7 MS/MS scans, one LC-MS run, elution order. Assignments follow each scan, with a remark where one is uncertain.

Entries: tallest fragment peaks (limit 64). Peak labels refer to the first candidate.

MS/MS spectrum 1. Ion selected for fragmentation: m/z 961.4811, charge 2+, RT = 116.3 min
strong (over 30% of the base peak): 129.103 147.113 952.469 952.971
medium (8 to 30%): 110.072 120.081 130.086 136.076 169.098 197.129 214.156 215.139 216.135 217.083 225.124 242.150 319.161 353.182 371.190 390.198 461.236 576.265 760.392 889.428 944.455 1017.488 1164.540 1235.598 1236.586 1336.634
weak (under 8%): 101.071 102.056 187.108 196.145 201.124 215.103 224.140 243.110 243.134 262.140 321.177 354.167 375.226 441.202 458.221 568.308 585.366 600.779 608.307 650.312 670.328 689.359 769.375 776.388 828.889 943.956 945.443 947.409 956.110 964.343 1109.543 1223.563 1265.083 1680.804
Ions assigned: y1 = 147.113, y2 = 262.140, y3 = 319.161, y4 = 390.198, y5 = 461.236, y6 = 576.265, y8 = 760.392, y9 = 889.428, y10 = 1017.488, y11 = 1164.540, y12 = 1235.598, y13 = 1336.634, y15 2+ = 776.388, y16 = 1680.804, b2 = 242.150, b3 = 371.190, b4 = 458.221, y1-H2O = 129.103, y1-NH3 = 130.086, b2-H2O = 224.140, b2-NH3 = 225.124, b3-H2O = 353.182, b3-NH3 = 354.167, b4-NH3 = 441.202, b5-H2O = 568.308, b11-H2O 2+ = 608.307, a1 = 101.071, a2 = 214.156, parent-H2O 2+ = 952.469, parent-NH3 2+ = 952.971, internal IE-CO = 215.139, internal SK = 216.135, internal ES = 217.083, internal IE = 243.134, Imm-E = 102.056, Imm-F = 120.081
Peptide candidates:
* QIESKTAFQEALDAAGDK, very strong, 99%
Modifications: none
Calculated monoisotopic mass: 1920.9429 Da
Mass error: +2.5 ppm
Explained intensity: 77%
Bond coverage: 15 of 17
Protein match: Thioredoxin (TXN, P10599)
Location: 4-21
Species: Homo sapiens
Precursor neutral mass: 1920.948 Da

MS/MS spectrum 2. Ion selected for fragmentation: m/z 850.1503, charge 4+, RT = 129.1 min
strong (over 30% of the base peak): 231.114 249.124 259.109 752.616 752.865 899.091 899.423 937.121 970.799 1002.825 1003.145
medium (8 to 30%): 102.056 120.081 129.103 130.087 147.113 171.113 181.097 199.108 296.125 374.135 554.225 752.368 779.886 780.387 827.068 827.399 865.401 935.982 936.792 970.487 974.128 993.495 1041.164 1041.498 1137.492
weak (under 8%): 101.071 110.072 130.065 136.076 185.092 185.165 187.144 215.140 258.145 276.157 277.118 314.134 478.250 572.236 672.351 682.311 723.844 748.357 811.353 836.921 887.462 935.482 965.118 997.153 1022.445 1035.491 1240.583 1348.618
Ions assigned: y1 = 147.113, y2 = 276.157, y4 = 478.250, y9 = 1022.445, y10 = 1137.492, y22 3+ = 827.068, y23 3+ = 865.401, y24 3+ = 899.091, y25 3+ = 936.792, y27 3+ = 1002.825, y27 4+ = 752.368, y28 3+ = 1041.164, b2 = 277.118, b26 3+ = 974.128, b28 3+ = 1041.498, y1-H2O = 129.103, y1-NH3 = 130.087, y2-H2O = 258.145, y4-NH3 2+ = 231.114, b2-H2O = 259.109, b3-H2O = 374.135, b5-H2O = 572.236, b17-NH3 2+ = 935.482, a1 = 102.056, a2 = 249.124, internal DPT-H2O = 296.125, internal DPT = 314.134, Imm-Q = 101.071, Imm-F = 120.081, y27 4+ isotope = 752.616, y27 4+ 2nd isotope = 752.865, y22 3+ isotope = 827.399, y24 3+ isotope = 899.423, b17-NH3 2+ isotope = 935.982, y25 3+ isotope = 937.121
Peptide candidates:
* EFDPTITDASLSLPSRRMQN(+0.98)DTAENETTEK, weak, 50%
* EFDPTITDASLSLPSRRMQ(+0.98)NDTAENETTEK, very weak, 25%
* EFDPTITDASLSLPSRRMQNDTAENETTEK with an M+1 precursor, very weak, 5%
* EFDPTITDASLSLPSRRMQNDTAEN(+0.98)ETTEK, very weak, 5%
Protein match: Caldesmon (CALD1, Q05682)
Location: 120-149
Species: Homo sapiens
Precursor neutral mass: 3396.572 Da

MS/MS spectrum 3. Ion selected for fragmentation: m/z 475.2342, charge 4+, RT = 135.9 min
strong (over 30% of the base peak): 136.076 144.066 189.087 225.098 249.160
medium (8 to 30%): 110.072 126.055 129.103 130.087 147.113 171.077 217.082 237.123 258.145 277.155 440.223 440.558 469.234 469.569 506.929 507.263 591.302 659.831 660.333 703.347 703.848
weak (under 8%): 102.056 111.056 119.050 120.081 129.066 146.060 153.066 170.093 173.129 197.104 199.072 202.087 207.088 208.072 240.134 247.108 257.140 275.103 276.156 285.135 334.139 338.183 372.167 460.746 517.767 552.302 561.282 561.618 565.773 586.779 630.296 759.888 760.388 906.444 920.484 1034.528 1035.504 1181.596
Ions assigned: y1 = 147.113, y2 = 276.156, y4 = 552.302, y7 = 920.484, y7 2+ = 460.746, y8 = 1034.528, y8 2+ = 517.767, y9 = 1181.596, y9 2+ = 591.302, y10 2+ = 659.831, y10 3+ = 440.223, y11 2+ = 703.347, y11 3+ = 469.234, y12 2+ = 759.888, y12 3+ = 506.929, y13 3+ = 561.282, b2 = 217.082, y1-H2O = 129.103, y1-NH3 = 130.087, y2-H2O = 258.145, b2-H2O = 199.072, a2 = 189.087, internal SH-CO = 197.104, internal SH-H2O = 207.088, internal SH = 225.098, internal YL-CO = 249.160, internal HF-CO = 257.140, internal YL = 277.155, internal HF = 285.135, internal LSH = 338.183, internal SHF = 372.167, Imm-E = 102.056, Imm-H = 110.072, Imm-F = 120.081, Imm-Y = 136.076, y10 3+ isotope = 440.558, y11 3+ isotope = 469.569, y12 3+ isotope = 507.263, y13 3+ isotope = 561.618, y10 2+ isotope = 660.333, y11 2+ isotope = 703.848, y12 2+ isotope = 760.388
Peptide candidates:
* DTYLSHFNPRDYLEK, very strong, 99%
Modifications: none
Calculated monoisotopic mass: 1896.9006 Da
Mass error: +3.7 ppm
Explained intensity: 75%
Bond coverage: 10 of 14
Protein match: Nicotinamide N-methyltransferase (NNMT, P40261)
Location: 9-23
Species: Homo sapiens
Precursor neutral mass: 1896.908 Da

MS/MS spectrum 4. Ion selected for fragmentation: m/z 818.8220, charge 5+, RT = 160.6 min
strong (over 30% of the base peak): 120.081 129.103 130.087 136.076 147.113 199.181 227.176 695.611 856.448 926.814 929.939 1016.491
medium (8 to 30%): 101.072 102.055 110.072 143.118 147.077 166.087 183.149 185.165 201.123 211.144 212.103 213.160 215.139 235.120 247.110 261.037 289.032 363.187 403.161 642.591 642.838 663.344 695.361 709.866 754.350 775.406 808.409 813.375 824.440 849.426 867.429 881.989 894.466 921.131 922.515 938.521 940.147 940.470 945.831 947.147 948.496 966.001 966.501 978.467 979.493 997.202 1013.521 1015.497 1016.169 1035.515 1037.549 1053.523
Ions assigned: y1 = 147.113, y20 3+ = 856.448, y21 3+ = 894.466, y22 3+ = 926.814, y23 3+ = 945.831, y24 3+ = 979.493, b6 = 754.350, b7 = 867.429, b8 = 966.501, b9 = 1053.523, y1-H2O = 129.103, y1-NH3 = 130.087, b3-H2O = 403.161, b7-H2O = 849.426, b8-H2O = 948.496, b9-H2O = 1035.515, a1 = 102.055, Imm-Q = 101.072, Imm-H = 110.072, Imm-F = 120.081, Imm-Y = 136.076
Peptide candidates:
* EYQPHVIVSTTGPNPFTTLTDRELEEYRREVERK, strong, 90%
Modifications: none
Calculated monoisotopic mass: 4089.0556 Da
Mass error: +4.4 ppm
Explained intensity: 41%
Bond coverage: 10 of 33
Protein match: Alpha-adducin (ADD1, P35611)
Location: 549-582
Species: Homo sapiens
Precursor neutral mass: 4089.074 Da

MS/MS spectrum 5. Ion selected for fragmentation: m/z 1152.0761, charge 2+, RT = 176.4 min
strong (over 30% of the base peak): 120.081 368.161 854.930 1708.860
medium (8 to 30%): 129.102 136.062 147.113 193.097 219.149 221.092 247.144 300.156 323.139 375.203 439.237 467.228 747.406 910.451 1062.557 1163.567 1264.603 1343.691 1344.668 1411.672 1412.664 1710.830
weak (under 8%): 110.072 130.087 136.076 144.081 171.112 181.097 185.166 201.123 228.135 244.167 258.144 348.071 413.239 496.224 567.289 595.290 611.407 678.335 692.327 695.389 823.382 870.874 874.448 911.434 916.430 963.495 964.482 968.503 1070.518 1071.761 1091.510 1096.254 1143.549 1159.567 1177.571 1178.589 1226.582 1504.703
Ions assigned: y1 = 147.113, y6 = 747.406, y8 = 963.495, y9 = 1062.557, y10 = 1177.571, y11 = 1264.603, y12 = 1411.672, y15 = 1708.860, y15 2+ = 854.930, y17 2+ = 968.503, b2 = 221.092, b3 = 368.161, b4 = 467.228, b5 = 595.290, b6 = 692.327, y1-H2O = 129.102, y1-NH3 = 130.087, y2-NH3 = 201.123, y10-H2O = 1159.567, y16-NH3 2+ = 910.451, b8-H2O = 874.448, b19-NH3 2+ = 1070.518, a2 = 193.097, a5 = 567.289, parent-NH3 2+ = 1143.549, internal FV-CO = 219.149, internal VQ = 228.135, internal FV = 247.144, internal FVQ = 375.203, Imm-F = 120.081, Imm-Y = 136.076, y12 isotope = 1412.664
Peptide candidates:
* GYFVQPTVFSN(+0.98)VTDEMRIAK, very strong, 99%
Modifications: deamidation on N11
Calculated monoisotopic mass: 2302.1304 Da
Mass error: +3.2 ppm
Explained intensity: 70%
Bond coverage: 12 of 19
Protein match: Aldehyde dehydrogenase 1A1 (ALDH1A1, P00352)
Location: 379-398
Species: Homo sapiens
Precursor neutral mass: 2302.138 Da

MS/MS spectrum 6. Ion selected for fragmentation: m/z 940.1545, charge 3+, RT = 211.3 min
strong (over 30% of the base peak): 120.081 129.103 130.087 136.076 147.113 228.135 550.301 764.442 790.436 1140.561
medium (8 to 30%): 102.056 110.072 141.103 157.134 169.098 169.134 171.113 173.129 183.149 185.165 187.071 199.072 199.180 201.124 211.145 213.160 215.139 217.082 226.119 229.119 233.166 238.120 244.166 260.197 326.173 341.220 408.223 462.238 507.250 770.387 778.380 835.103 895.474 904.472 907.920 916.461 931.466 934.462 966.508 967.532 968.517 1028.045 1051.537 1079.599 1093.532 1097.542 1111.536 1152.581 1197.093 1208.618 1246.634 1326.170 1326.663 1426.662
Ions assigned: y1 = 147.113, y7 = 764.442, y8 = 895.474, y9 = 966.508, y10 = 1079.599, y21 2+ = 1140.561, y22 2+ = 1197.093, y23 2+ = 1246.634, y26 3+ = 916.461, b2 = 169.098, b3 = 226.119, b14 = 1426.662, y1-H2O = 129.103, y1-NH3 = 130.087, b5-H2O = 408.223, b11-H2O = 1093.532, a2 = 141.103, parent-NH3 3+ = 934.462, Imm-E = 102.056, Imm-F = 120.081
Peptide candidates:
* APGTVLSQEEVEGELAELAMGFLGSRK, strong, 90%
Modifications: none
Calculated monoisotopic mass: 2817.4219 Da
Mass error: +7.0 ppm
Explained intensity: 44%
Bond coverage: 12 of 26
Protein match: Protein phosphatase 1F (PPM1F, P49593)
Location: 44-70
Species: Homo sapiens
Precursor neutral mass: 2817.442 Da

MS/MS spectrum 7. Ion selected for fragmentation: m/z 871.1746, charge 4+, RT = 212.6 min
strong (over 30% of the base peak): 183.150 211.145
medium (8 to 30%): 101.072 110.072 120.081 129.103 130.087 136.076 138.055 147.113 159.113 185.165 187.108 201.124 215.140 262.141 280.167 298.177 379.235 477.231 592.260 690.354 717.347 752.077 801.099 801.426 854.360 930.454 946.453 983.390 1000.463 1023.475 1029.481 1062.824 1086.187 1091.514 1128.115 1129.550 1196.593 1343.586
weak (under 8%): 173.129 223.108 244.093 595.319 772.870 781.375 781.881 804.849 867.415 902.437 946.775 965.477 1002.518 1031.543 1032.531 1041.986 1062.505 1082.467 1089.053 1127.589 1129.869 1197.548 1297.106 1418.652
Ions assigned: y1 = 147.113, y2 = 262.141, y4 = 477.231, y5 = 592.260, y7 = 854.360, y8 = 983.390, y9 = 1082.467, y11 = 1343.586, y14 2+ = 804.849, b2 = 211.145, b3 = 298.177, b10 = 1062.505, y1-H2O = 129.103, y1-NH3 = 130.087, y18-H2O 2+ = 1023.475, b3-H2O = 280.167, b4-H2O = 379.235, a2 = 183.150, internal SV-CO = 159.113, internal LS-CO = 173.129, internal SV = 187.108, internal LS = 201.124, internal DQ = 244.093, Imm-Q = 101.072, Imm-H = 110.072, Imm-F = 120.081, Imm-Y = 136.076
Peptide candidates:
* PLSVSYDQATSLRILNN(+0.98)GHAFNVEFDDSQDK, weak, 50%
* PLSVSYDQATSLRILNNGHAFNVEFDDSQDK with an M+1 precursor, very weak, 30%
* PLSVSYDQATSLRILN(+0.98)NGHAFNVEFDDSQDK, very weak, 5%
Protein match: Carbonic anhydrase 2 (CA2, P00918)
Location: 46-76
Species: Homo sapiens
Precursor neutral mass: 3480.669 Da

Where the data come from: Taxonomy: Homo sapiens. Sample conditions: method: Q Exactive, LC-MS/MS. The proteins had been digested by trypsin. The spectra were recorded with HCD fragmentation.